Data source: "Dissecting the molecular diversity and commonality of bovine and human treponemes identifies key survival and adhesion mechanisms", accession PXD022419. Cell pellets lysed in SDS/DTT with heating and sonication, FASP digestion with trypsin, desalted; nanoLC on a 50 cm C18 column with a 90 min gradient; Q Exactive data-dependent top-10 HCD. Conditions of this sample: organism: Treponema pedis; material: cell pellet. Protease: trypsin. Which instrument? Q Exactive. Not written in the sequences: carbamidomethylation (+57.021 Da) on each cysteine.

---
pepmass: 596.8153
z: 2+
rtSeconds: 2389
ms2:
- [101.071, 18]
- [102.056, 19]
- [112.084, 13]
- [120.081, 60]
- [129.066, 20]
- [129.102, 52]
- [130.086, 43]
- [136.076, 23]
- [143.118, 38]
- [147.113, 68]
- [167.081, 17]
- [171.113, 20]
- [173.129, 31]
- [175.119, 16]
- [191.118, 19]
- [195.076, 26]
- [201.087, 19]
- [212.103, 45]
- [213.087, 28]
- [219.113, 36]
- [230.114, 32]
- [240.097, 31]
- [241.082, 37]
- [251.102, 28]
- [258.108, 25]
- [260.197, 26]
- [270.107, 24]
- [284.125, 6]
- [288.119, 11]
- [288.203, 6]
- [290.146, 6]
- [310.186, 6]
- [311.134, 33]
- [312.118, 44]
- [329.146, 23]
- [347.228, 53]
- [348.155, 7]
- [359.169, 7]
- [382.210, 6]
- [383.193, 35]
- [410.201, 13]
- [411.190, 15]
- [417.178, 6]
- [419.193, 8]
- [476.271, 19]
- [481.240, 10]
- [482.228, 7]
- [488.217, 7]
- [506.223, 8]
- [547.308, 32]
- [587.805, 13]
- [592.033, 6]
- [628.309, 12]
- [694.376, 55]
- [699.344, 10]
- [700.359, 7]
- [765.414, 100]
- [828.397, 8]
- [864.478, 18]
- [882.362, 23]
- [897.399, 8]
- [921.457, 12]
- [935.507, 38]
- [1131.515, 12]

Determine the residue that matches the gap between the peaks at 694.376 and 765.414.
Gap 71.038: alanine (A), residue mass 71.037.

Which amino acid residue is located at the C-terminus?
It is lysine (K).

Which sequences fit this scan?
QEAVAFAESIK (0.99)

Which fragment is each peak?
101.07 = a1, 102.06 = immonium E, 120.08 = immonium F, 129.10 = y1-18, 130.09 = y1-17, 143.12 = int. AV-28, 147.11 = y1, 171.11 = int. AV, 191.12 = int. AF-28, 201.09 = int. EA, 219.11 = int. AF, 230.11 = a2, 240.10 = b2-18, 241.08 = b2-17, 258.11 = b2, 260.20 = y2, 270.11 = int. AES-18, 288.12 = int. AES, 311.13 = b3-18, 312.12 = b3-17, 329.15 = b3, 347.23 = y3, 348.16 = int. FAE, 410.20 = b4-18, 411.19 = b4-17, 419.19 = int. AFAE, 476.27 = y4, 481.24 = b5-18, 482.23 = b5-17, 547.31 = y5, 587.81 = precursor-18(2+), 628.31 = b6-18, 694.38 = y6, 699.34 = b7-18, 765.41 = y7, 864.48 = y8

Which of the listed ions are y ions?
y1, y2, y3, y4, y5, y6, y7 and y8.